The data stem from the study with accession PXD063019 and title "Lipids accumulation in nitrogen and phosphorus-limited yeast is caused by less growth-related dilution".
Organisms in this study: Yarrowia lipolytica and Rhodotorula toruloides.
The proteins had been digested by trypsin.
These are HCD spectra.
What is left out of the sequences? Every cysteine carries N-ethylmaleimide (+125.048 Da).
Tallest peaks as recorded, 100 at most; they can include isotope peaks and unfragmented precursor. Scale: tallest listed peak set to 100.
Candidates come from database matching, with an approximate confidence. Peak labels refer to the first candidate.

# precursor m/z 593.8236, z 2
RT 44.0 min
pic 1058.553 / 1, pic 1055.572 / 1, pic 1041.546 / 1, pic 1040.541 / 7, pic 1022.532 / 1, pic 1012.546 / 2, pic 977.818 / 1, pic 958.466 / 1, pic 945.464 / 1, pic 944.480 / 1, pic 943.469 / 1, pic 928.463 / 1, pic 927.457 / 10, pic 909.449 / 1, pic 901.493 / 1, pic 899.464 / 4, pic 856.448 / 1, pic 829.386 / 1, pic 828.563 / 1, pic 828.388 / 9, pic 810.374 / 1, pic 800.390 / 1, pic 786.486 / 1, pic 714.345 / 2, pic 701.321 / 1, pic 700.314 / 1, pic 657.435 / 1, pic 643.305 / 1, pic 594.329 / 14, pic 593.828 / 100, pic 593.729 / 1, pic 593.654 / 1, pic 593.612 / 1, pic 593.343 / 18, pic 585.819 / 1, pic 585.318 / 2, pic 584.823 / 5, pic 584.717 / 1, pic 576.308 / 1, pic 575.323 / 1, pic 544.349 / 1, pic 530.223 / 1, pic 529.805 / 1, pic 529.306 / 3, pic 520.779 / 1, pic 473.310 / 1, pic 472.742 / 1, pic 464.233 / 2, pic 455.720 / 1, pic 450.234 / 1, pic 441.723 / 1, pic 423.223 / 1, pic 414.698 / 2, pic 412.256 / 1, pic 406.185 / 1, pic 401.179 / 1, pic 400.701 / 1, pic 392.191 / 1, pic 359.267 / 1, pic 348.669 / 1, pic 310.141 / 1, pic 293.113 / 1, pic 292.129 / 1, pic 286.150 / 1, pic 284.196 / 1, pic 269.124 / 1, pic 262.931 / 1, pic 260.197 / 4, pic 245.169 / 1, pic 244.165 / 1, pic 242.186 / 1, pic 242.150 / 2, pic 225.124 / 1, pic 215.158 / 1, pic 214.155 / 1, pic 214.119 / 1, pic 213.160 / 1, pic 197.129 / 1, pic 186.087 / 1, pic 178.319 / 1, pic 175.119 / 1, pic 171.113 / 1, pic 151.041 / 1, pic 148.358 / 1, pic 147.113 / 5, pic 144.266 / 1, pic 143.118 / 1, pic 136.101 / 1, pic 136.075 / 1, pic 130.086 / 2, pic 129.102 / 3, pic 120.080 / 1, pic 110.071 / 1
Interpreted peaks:
mz,ion
147.113,y1 +K
260.197,y2 +L
359.267,y3 +V
473.310,y4 +N
544.349,y5 +A
657.435,y6 +L
529.306,y9(2+) +RDE
286.150,b2 +ER
401.179,b3 +D
530.223,b4 +E
643.305,b5 +L
714.345,b6 +A
828.388,b7 +N
414.698,b7(2+)
927.457,b8 +V
464.233,b8(2+)
1040.541,b9 +L
520.779,b9(2+)
129.102,y1-H2O
130.086,y1-NH3
242.186,y2-H2O
269.124,b2-NH3
348.669,b6-H2O(2+)
810.374,b7-H2O
406.185,b7-NH3(2+)
909.449,b8-H2O
455.720,b8-NH3(2+)
1022.532,b9-H2O
800.390,a7
899.464,a8
1012.546,a9
584.823,p-H2O(2+)
593.828,p(2+)
186.087,internal AN
213.160,internal VL
214.119,internal NV
529.805,y9(2+) iso1
594.329,p(2+) iso1
829.386,b7 iso1
928.463,b8 iso1
1041.546,b9 iso1
Potential peptides: {"ERDELANVLK": "99%"}
Mass error: -2.3 ppm
Matched intensity: 81%